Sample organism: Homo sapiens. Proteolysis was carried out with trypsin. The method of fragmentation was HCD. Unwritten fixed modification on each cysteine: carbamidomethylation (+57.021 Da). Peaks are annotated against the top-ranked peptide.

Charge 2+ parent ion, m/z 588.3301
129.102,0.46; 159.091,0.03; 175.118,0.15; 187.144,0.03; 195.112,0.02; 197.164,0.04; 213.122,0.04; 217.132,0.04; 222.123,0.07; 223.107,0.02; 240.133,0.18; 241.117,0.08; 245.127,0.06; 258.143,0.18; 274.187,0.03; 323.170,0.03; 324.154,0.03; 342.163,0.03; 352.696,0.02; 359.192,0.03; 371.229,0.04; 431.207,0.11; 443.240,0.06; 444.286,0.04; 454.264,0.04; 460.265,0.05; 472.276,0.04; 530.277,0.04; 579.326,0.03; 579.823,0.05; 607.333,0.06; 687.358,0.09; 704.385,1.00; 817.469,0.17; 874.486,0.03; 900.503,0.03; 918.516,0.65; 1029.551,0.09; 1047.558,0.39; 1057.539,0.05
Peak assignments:
y5	704.39
y7	918.52
y8	1047.56
b2-H2O	240.13
b2	258.14
y6	817.47
y1	175.12
internal-PFW	431.21
y5-NH3	687.36
y8-H2O	1029.55
b2-NH3	241.12
internal-PF	245.13
y3-NH3	443.24
y4	607.33
y3	460.27
internal-PFWV	530.28
internal-PF-CO	217.13
b4-H2O	454.26
b4	472.28
b3-NH3	342.16
y7-H2O	900.50
b3	359.19
W immonium	159.09
y2	274.19
prec-H2O 2+	579.33
y5 2+	352.70
Assignment: KETLPFWVR
Confidence: 99%
Modified residues: none; Molecular formula: C57H86N14O13; Precursor error: -3.6 ppm; From protein: Lactosylceramide alpha-2,3-sialyltransferase (ST3GAL5, Q9UNP4); Protein positions: 280-288; Species: Homo sapiens